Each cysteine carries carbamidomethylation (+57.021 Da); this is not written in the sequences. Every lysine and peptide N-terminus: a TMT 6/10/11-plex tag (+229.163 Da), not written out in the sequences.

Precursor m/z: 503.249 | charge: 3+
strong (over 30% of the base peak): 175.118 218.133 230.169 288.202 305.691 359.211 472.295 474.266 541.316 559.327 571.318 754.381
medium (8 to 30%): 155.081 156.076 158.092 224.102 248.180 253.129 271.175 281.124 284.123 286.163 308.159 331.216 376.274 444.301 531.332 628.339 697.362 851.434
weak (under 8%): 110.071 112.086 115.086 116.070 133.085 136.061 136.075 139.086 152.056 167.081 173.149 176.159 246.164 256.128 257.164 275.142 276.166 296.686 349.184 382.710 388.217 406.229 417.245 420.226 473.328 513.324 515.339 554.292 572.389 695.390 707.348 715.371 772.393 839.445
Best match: EISPGS(ph)GPGEIR
ID confidence: likely, 75%
Lower-ranked matches: EIS(ph)PGSGPGEIR (long shot, 25%)
Localization is not certain.
Protein: Band 4.1-like protein 2 (EPB41L2, O43491)
Residues: 713-724
Peak labels under the best match:
y1	175.12
y2	288.20
y3	417.25
y4	474.27
y5	571.32
y5(2+)	286.16
y6	628.34
b1	359.21
b2	472.30
b3	559.33
y1-NH3	158.09
y2-NH3	271.18
y5-NH3	554.29
y7-H3PO4	697.36
y7-H3PO4(2+)	349.18
y8-H3PO4	754.38
y9-H3PO4	851.43
b3-H2O	541.32
b5-H2O	695.39
b7-H3PO4	839.45
a1	331.22
a2	444.30
a3	531.33
int PG	155.08
int PGE	284.12
immonium R-NH3	112.09
cleaved tag	230.17

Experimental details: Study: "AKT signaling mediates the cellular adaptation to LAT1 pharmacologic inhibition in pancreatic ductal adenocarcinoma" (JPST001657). The sample was prepared from Homo sapiens. Proteolysis: trypsin. The data come from Q Exactive.